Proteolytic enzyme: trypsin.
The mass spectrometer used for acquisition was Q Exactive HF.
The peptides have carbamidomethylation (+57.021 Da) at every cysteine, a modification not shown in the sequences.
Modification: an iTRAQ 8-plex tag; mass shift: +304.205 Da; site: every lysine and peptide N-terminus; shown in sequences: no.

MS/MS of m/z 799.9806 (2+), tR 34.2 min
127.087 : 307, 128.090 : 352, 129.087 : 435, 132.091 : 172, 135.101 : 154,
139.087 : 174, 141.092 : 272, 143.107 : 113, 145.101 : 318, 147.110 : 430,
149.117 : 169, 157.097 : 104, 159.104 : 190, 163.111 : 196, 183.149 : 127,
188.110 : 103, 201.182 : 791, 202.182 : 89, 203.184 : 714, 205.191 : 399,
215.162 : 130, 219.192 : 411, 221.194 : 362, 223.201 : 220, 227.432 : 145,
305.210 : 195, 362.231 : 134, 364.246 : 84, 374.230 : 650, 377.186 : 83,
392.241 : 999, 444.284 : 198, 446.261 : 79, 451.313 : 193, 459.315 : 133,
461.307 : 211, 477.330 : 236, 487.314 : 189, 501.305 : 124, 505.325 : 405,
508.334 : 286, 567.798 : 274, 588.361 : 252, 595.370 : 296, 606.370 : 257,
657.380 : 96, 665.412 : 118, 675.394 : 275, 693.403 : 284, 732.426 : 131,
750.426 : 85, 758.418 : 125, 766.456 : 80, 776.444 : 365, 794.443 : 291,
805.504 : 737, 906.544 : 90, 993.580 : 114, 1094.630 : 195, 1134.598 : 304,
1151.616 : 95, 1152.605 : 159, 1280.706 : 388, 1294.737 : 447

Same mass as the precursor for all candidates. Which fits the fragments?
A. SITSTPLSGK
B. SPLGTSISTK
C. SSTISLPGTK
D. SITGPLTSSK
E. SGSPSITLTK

Chosen: A (SITSTPLSGK).

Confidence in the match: 0.99
Marked peaks: {"whole tag": 305.210, "a1": 364.246, "b1": 392.241, "y1": 451.313, "a2": 477.330, "b2-18": 487.314, "b2": 505.325, "y2": 508.334, "b3-18": 588.361, "y3": 595.370, "b3": 606.370, "a4": 665.412, "b4-18": 675.394, "b4": 693.403, "a5": 766.456, "b5-18": 776.444, "b5": 794.443, "y5": 805.504, "y6": 906.544, "y7": 993.580, "y8": 1094.630}